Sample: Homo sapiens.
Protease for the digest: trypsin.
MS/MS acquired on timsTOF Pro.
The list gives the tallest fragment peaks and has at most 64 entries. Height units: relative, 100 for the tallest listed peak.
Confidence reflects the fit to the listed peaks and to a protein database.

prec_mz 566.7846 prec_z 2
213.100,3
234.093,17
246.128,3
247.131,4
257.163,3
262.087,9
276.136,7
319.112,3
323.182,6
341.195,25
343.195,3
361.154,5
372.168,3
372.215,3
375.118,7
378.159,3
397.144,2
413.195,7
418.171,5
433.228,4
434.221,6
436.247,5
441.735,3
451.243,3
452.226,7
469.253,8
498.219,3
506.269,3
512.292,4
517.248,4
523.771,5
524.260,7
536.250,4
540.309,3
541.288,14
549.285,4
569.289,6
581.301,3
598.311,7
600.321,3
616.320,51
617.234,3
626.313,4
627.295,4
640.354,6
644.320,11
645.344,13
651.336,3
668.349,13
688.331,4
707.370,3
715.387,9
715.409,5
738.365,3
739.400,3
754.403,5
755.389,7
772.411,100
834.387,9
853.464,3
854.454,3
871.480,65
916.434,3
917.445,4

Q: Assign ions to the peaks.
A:
y3 +HGK: 341.195
y4 +Q: 469.253
y5 +F: 616.320
y6 +V: 715.387
y7 +G: 772.411
y8 +V: 871.480
y8^2: 436.247
b2 +SC(+71.04): 262.087
b3 +V: 361.154
b4 +G: 418.171
b5 +V: 517.248
y3-H2O: 323.182
y4-H2O: 451.243
y4-NH3: 452.226
y7-NH3: 755.389
y8-NH3: 854.454
a2: 234.093
int(FQ): 276.136
int(FQH): 413.195

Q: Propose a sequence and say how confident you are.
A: SC(+71.04)VGVFQHGK
Confidence: 99%

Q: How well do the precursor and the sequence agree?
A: With a calculated m/z of 566.7820, the error comes to +4.5 ppm.

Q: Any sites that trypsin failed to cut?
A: None present.

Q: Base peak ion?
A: m/z: 772.411 | Ion: y7 | Description: the last 7 residues (GVFQHGK), charge 1+